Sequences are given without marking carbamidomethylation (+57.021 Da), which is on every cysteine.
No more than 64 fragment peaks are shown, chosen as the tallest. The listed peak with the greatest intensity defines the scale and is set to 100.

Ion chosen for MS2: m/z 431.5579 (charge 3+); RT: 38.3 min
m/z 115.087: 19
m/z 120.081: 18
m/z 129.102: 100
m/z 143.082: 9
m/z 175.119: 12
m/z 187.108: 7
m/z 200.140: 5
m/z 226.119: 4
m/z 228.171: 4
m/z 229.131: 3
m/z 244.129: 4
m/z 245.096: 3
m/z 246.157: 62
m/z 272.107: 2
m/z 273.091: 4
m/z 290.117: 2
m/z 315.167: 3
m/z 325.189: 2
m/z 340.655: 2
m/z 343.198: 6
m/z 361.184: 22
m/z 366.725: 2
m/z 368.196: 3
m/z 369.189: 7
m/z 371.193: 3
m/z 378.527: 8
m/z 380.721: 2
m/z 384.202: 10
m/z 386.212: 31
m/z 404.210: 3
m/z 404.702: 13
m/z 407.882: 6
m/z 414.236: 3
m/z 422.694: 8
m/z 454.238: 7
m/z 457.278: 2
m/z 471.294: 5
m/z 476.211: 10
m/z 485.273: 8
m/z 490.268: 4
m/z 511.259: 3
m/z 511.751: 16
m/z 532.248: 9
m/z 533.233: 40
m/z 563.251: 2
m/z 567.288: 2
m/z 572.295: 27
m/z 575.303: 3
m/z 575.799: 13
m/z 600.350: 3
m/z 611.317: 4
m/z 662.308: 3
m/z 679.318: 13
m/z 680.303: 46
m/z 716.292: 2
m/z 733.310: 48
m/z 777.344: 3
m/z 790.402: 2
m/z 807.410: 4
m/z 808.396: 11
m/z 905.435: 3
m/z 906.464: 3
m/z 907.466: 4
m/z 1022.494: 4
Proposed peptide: AAKDVKFGN(+0.98)DAR [0.99]
Theoretical neutral mass: 1291.6521 Da
Precursor mass error: -0.1 ppm
Explained intensity: 55%
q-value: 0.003
Precursor neutral mass: 1291.652 Da
Stretches of unproven order: none
Explained peaks:
115.087  a2
120.081  imm(F)
143.082  b2
175.119  y1
200.140  internal-AK
228.171  internal-VK
229.131  y2-NH3
244.129  internal-KD
246.157  y2
315.167  internal-AKD
340.655  y6++
343.198  internal-KDV
361.184  y3
368.196  b4-H2O
380.721  b7++
384.202  y10+++
404.702  y7++
407.882  y11+++
414.236  internal-AKDV
454.238  y8++
457.278  a5
471.294  internal-KDVK
476.211  y4
485.273  b5
490.268  internal-DVKF
511.751  y9++
533.233  y5
567.288  y10-NH3++
575.799  y10++
611.317  y11++
680.303  y6
808.396  y7
907.466  y8
1022.494  y9

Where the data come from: The digesting enzyme was trypsin. Precursors were fragmented using HCD.